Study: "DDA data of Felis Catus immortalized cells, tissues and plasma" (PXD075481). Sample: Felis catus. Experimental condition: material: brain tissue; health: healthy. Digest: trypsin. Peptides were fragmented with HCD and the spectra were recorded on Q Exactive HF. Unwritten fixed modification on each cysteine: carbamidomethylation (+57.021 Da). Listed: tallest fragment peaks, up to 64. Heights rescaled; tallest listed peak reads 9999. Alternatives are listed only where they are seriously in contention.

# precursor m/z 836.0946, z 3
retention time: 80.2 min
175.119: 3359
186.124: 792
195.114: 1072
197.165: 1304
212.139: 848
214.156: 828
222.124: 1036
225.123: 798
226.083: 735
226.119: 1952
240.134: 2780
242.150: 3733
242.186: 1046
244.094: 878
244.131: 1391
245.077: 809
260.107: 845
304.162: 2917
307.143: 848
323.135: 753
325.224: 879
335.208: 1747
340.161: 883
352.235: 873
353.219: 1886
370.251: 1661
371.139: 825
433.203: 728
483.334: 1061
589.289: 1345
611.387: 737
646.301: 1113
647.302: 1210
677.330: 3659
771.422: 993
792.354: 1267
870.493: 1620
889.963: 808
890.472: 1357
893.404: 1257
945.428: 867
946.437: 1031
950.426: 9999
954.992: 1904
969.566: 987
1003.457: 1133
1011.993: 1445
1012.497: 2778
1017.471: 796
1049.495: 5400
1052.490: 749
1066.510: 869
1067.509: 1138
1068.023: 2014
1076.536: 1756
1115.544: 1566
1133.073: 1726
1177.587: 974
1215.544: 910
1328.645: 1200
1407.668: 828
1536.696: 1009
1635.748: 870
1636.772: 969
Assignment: KLQIQCVVEDDKVGTDMLEER at M+1
Confidence: very high
Also possible: none close
PTMs: only the fixed ones
Chemical formula: C104H177N29O38S2
Calculated monoisotopic mass: 2504.2251 Da
Share of listed intensity explained: 56%
Backbone bonds with an ion: 17 of 20
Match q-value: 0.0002
Source protein: Elongation factor 1-beta (EEF1B2, A0ABI7ZC41)
Protein positions: 186-206
Taxon: Felis catus
Stretches of unproven order: K1-L2, M17-L18
Fragment ions:
175.119: 3359 y1
186.124: 792 ?
195.114: 1072 ?
197.165: 1304 ?
212.139: 848 ?
214.156: 828 LQ-CO internal
222.124: 1036 ?
225.123: 798 ?
226.083: 735 ?
226.119: 1952 ?
240.134: 2780 ?
242.150: 3733 LQ internal
242.186: 1046 b2
244.094: 878 ?
244.131: 1391 DK internal
245.077: 809 ED internal
260.107: 845 CV internal
304.162: 2917 y2
307.143: 848 ?
323.135: 753 ?
325.224: 879 ?
335.208: 1747 ?
340.161: 883 ?
352.235: 873 b3-H2O
353.219: 1886 b3-NH3
370.251: 1661 b3
371.139: 825 ?
433.203: 728 y3
483.334: 1061 b4
589.289: 1345 y10^2
611.387: 737 b5
646.301: 1113 ?
647.302: 1210 ?
677.330: 3659 y5
771.422: 993 b6
792.354: 1267 y6
870.493: 1620 b7
889.963: 808 ?
890.472: 1357 ?
893.404: 1257 y7
945.428: 867 ?
946.437: 1031 ?
950.426: 9999 y8
954.992: 1904 ?
969.566: 987 b8
1003.457: 1133 y17-NH3^2
1011.993: 1445 ?
1012.497: 2778 ?
1017.471: 796 ?
1049.495: 5400 y9
1052.490: 749 ?
1066.510: 869 ?
1067.509: 1138 ?
1068.023: 2014 ?
1076.536: 1756 ?
1115.544: 1566 ?
1133.073: 1726 ?
1177.587: 974 y10
1215.544: 910 ?
1328.645: 1200 b11
1407.668: 828 y12
1536.696: 1009 y13
1635.748: 870 y14
1636.772: 969 ?